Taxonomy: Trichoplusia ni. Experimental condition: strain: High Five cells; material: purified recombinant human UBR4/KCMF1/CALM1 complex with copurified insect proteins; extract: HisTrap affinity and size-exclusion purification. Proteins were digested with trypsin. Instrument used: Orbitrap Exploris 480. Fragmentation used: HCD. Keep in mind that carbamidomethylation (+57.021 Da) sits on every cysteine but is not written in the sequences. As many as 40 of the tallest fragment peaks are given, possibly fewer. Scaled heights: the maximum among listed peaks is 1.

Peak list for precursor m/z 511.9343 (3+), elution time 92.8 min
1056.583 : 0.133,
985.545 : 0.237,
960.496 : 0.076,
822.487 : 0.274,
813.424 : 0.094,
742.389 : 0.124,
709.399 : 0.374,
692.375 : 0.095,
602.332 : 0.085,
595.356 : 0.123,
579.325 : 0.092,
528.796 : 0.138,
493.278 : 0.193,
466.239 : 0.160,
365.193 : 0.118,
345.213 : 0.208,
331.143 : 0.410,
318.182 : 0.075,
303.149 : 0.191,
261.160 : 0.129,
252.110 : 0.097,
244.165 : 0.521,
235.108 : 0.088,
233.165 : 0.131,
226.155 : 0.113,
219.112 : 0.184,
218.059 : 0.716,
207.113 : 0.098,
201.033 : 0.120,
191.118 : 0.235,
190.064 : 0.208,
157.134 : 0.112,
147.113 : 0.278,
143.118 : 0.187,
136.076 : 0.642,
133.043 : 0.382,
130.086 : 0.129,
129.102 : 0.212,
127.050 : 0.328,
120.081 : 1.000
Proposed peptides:
1. CGIFAYINHLTPK	very strong
PTMs: only the fixed ones
Chemical formula: C71H108N18O18S
Theoretical neutral mass: 1532.7810 Da
Matched intensity: 88%
Bonds covered: 10 of 12
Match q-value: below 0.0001
Protein match: glutamine--fructose-6-phosphate transaminase (isomerizing) (LOC113492741, A0A7E5VD55)
Location: 2-14
Protein's organism: Trichoplusia ni
Neutral mass: 1532.781 Da
Order not shown by the fragments: C1-G2, H9-L10
Explained peaks:
F immonium	120.081
b2	218.059
Y immonium	136.076
y2	244.165
b3	331.143
a1	133.043
y6	709.399
y1	147.113
y7	822.487
y8	985.545
int(FA-CO)	191.118
y1-H2O	129.102
a2	190.064
y3	345.213
y8^2	493.278
a3	303.149
int(FA)	219.112
int(NHLT)	466.239
y9^2	528.796
y9	1056.583
int(IF-CO)	233.165
int(IF)	261.160
y1-NH3	130.086
y5	595.356
int(INH)	365.193
y2-H2O	226.155
int(AY-CO)	207.113
int(NH)	252.110
y6-NH3	692.375
int(AY)	235.108
y10^2	602.332
int(GIF)	318.182